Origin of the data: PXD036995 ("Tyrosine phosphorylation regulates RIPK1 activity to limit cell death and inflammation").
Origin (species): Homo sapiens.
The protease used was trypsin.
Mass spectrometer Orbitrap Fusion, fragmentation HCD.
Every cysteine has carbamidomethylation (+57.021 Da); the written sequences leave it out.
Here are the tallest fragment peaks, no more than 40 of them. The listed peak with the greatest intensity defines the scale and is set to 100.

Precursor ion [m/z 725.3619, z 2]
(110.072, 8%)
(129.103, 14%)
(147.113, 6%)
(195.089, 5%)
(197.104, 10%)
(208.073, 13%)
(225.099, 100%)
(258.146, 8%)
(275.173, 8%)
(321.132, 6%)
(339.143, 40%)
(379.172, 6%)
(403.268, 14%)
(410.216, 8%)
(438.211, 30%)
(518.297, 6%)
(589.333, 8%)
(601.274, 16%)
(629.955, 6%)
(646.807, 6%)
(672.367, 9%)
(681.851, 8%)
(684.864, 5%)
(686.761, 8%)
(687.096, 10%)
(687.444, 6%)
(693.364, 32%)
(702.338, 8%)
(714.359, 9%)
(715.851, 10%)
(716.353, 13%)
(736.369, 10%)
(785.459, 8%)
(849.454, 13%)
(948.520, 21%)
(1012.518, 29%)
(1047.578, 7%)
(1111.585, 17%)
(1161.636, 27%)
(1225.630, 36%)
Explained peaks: 147.113 y1 +K; 275.173 y2 +Q; 403.268 y3 +K; 518.297 y4 +D; 589.333 y5 +A; 736.369 y6 +M(ox); 849.454 y7 +I; 1012.518 y8 +Y; 1111.585 y9 +V; 1225.630 y10 +N; 681.851 y11^2 +H; 225.099 b2 +SH; 339.143 b3 +N; 438.211 b4 +V; 601.274 b5 +Y; 714.359 b6 +I; 129.103 y1-18; 258.146 y2-17; 672.367 y6-64; 785.459 y7-64; 948.520 y8-64; 1161.636 y10-64; 321.132 b3-18; 197.104 a2; 410.216 a4; 693.364 p-64^2; 716.353 p-18^2; 110.072 immonium H
Match: SHNVYIM(ox)ADKQK (99%)
Theoretical neutral mass: 1448.7082 Da
Intensity explained: 85%
Protein match: Green fluorescent protein (GFP, P42212)
Location: 147-158
Species: Aequorea victoria
Peptide ends: one end was not made by the enzyme
Residues whose order the peaks leave open: none